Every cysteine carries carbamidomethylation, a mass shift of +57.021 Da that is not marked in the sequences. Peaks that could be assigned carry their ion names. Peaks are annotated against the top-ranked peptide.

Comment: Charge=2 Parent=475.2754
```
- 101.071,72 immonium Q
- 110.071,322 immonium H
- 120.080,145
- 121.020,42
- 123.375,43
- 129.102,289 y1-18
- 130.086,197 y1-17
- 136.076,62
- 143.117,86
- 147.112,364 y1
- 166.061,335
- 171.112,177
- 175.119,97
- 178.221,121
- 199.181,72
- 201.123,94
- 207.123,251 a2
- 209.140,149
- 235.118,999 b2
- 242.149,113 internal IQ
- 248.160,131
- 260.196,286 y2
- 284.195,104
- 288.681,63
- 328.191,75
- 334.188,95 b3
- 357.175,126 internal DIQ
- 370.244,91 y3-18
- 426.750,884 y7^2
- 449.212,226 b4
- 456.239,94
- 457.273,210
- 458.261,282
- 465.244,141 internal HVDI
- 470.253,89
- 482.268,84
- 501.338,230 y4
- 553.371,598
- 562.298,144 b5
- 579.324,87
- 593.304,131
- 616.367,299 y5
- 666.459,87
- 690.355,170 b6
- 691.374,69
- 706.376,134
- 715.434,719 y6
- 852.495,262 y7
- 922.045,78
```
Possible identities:
#1 PHVDIQLK (confidence 0.99)
Calculated mass: 948.5393 Da
Mass error: -3.2 ppm
Backbone bonds with an ion: 7 of 7
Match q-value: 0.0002
Species: Homo sapiens
Order taken from the database: none

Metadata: The sample comes from Homo sapiens. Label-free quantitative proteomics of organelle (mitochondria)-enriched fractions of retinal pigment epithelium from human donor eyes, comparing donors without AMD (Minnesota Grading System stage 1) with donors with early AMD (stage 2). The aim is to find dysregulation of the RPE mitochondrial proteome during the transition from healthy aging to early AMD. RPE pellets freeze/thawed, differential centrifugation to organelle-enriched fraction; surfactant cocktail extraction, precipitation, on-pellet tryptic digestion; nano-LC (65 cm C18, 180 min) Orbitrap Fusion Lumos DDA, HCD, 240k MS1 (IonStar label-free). Protease for the digest: trypsin. Note that the instrument was Orbitrap Fusion Lumos.